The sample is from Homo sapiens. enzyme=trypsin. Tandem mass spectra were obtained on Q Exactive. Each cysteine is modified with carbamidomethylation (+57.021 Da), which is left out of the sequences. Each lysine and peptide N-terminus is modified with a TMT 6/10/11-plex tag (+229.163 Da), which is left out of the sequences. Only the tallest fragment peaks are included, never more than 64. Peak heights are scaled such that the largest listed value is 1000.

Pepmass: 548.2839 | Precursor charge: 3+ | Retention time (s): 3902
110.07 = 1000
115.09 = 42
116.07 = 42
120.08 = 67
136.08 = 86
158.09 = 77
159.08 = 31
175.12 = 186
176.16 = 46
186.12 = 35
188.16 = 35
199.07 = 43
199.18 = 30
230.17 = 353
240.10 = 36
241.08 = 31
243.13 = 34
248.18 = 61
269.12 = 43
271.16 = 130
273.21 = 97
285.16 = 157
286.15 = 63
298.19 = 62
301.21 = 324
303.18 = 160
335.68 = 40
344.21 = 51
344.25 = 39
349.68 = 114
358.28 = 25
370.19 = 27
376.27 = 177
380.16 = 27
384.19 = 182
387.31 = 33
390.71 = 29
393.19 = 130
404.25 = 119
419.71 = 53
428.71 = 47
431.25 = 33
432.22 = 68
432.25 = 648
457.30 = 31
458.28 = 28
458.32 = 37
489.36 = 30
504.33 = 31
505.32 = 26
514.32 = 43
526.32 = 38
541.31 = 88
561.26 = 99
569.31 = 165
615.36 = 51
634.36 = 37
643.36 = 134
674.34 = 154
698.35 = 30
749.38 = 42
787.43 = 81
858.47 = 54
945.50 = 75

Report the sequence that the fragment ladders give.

A neutral mass of 1641.830 Da follows from the precursor at m/z 548.2839 with charge 3+.

The y series is read from the C-terminus and starts from water plus a proton (19.018):
y1 175.12: +156.10 = R
y2 303.18: +128.06 = Q
y3 432.22: +129.04 = E
y4 561.26: +129.04 = E
y5 674.34: +113.08 = L/I
y6 787.43: +113.09 = L/I
y7 858.47: +71.04 = A
y8 945.50: +87.03 = S
Subtracting the last y ion from MH+: 697.34 = residues left unassigned

In the b series, reading runs from the N-terminus and begins at a proton (1.007):
b1 301.21: +300.20 = A with the terminal +229.16
b2 432.25: +131.04 = M
b3 569.31: +137.06 = H
b4 698.35: +129.04 = E

It matches AMHESALLEEQR, which is 1641.835 Da by calculation. The steps do not tell L from I, so the letters chosen there are not shown by the ladders.

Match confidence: firm
Annotation: immonium H at 110.07, y1-NH3 at 158.09, internal SA at 159.08, y1 at 175.12, intact tag at 230.17, internal LE at 243.13, a1 at 273.21, b3 2+ at 285.16, y2-NH3 at 286.15, b1 at 301.21, y2 at 303.18, b4 2+ at 349.68, b5-H2O 2+ at 384.19, b5 2+ at 393.19, a2 at 404.25, b6-H2O 2+ at 419.71, b6 2+ at 428.71, y3 at 432.22, b2 at 432.25, a3 at 541.31, y4 at 561.26, b3 at 569.31, y5 at 674.34, b4 at 698.35, y6 at 787.43, y7 at 858.47, y8 at 945.50